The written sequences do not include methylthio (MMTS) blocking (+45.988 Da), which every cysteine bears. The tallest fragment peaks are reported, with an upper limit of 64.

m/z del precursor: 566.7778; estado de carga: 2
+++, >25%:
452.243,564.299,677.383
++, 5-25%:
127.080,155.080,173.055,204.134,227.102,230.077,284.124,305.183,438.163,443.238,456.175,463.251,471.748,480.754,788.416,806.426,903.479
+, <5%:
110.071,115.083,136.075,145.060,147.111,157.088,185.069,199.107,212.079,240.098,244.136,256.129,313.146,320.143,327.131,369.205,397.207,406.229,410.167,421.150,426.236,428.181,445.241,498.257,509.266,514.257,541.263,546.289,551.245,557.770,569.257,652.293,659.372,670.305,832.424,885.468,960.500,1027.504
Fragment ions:
452.243,y9^2
564.299,y6
677.383,y7
463.251,y5
806.426,y8
443.238,y9-18^2
903.479,y9
227.102,int(PE)
173.055,b2
480.754,y10^2
456.175,b5
284.124,int(GPE)
305.183,y3
230.077,b3
438.163,b5-18
204.134,y2
155.080,int(GP)
788.416,y8-18
471.748,y10-18^2
199.107,int(PE-28)
541.263,a6
546.289,y6-18
327.131,b4
960.500,y10
569.257,b6
147.111,y1
145.060,a2
406.229,y4
557.770,prec-18^2
397.207,int(GPEI)
428.181,a5
445.241,y5-18
551.245,b6-18
659.372,y7-18
885.468,y9-18
509.266,y11^2
498.257,int(PEITG)
652.293,b7-18
670.305,b7
Call: DGGPEITGTTGK
Probability correct: 0.99
Could also be: none in contention
Molecular formula: C46H77N13O20
Monoisotopic mass: 1131.5408 Da
Cleavages seen: 11 of 11
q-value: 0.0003
Source protein: Plasmid stabilization protein (HPBE_LOCUS12266, A0A183FVD7)
Residues: 14-25
Precursor neutral mass: 1131.541 Da

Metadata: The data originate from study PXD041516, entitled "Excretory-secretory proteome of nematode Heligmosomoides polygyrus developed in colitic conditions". The sample derives from Heligmosomoides polygyrus bakeri. Digestion enzyme: trypsin. Spectra were acquired on LTQ Orbitrap Elite.